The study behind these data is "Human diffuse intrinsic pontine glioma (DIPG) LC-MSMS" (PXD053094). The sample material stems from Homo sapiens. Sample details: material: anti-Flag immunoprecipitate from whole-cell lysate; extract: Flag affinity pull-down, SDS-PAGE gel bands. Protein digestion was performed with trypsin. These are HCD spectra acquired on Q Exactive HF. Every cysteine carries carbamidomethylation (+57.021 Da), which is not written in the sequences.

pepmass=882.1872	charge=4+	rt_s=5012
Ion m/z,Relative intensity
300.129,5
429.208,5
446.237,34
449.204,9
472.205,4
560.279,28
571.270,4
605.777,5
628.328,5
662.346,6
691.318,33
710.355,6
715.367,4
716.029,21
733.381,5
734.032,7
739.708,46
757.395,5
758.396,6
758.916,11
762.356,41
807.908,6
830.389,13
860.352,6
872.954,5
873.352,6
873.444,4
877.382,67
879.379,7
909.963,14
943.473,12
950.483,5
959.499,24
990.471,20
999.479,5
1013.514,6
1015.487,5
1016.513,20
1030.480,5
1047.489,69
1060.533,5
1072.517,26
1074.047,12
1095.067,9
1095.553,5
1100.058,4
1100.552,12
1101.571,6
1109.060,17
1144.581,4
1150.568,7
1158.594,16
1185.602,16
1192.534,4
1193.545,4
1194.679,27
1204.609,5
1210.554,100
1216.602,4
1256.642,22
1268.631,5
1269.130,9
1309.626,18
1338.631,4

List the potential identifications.
KLQEESDLELAKETFGVNNAVYGIDAMNPSSR
Probability correct: 0.99

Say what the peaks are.
1210.554 y11, 1047.489 y10, 877.382 y8, 739.708 b20^3+, 762.356 y7, 446.237 y4, 691.318 y6, 560.279 y5, 1072.517 b9, 959.499 b17^2+, 1256.642 b11, 716.029 b19^3+, 990.471 y9, 1016.513 b18^2+, 1309.626 y12, 1109.060 b20^2+, 1185.602 b10, 1158.594 b21^2+, 909.963 b16^2+, 830.389 b7, 943.473 b8, 1100.552 b20-NH3^2+, 449.204 int(YGID), 1269.130 b23^2+ iso1, 860.352 y8-NH3, 807.908 b14^2+, 605.777 y11^2+, 757.395 b13^2+, 950.483 b17-H2O^2+, 300.129 int(NNA), 429.208 y4-NH3, 1268.631 b23^2+, 628.328 b5, 1193.545 y11-NH3, 715.367 b6, 1100.058 b20-H2O^2+, 1192.534 y11-H2O

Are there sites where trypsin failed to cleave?
After K1 and K12; 2 in total.

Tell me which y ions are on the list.
y4, y5, y6, y7, y8, y9, y10, y11 and y12.